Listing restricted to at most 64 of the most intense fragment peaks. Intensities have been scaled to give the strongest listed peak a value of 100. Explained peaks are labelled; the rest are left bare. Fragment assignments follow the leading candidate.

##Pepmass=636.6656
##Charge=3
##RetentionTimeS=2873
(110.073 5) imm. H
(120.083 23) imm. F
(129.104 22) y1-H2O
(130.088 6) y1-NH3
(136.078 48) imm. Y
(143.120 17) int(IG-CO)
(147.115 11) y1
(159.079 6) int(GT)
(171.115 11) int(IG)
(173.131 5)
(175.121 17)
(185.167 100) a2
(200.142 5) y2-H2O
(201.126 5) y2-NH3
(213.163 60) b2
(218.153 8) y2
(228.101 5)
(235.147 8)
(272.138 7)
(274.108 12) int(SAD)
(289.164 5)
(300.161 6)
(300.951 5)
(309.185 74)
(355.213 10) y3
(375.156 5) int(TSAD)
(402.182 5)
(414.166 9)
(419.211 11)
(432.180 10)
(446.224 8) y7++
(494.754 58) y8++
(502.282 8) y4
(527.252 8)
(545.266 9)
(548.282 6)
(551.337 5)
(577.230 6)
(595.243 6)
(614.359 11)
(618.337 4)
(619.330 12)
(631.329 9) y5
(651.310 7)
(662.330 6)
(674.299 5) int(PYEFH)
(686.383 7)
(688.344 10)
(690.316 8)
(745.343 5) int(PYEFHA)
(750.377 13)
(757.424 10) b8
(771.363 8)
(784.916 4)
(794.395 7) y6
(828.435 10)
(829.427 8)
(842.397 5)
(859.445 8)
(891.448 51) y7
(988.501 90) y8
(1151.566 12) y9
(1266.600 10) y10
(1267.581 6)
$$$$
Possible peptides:
* LVIGTSADYPPYEFHAK | 0.99
Chemical formula: C90H130N20O26 | Calculated monoisotopic mass: 1906.9465 Da | Error: +14.9 ppm | Bond coverage: 11 of 16 | Precursor neutral mass: 1906.975 Da | Stretches of unproven order: L1-V2, I3-A7

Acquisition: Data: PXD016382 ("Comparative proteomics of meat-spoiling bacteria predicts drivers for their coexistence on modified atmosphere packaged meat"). Recorded for this sample: material: bacterial cells; medium: meat simulation medium; time: exponential growth phase. Protein digestion was performed with trypsin. For these measurements the instrument was Q Exactive HF-X and fragmentation was done by HCD.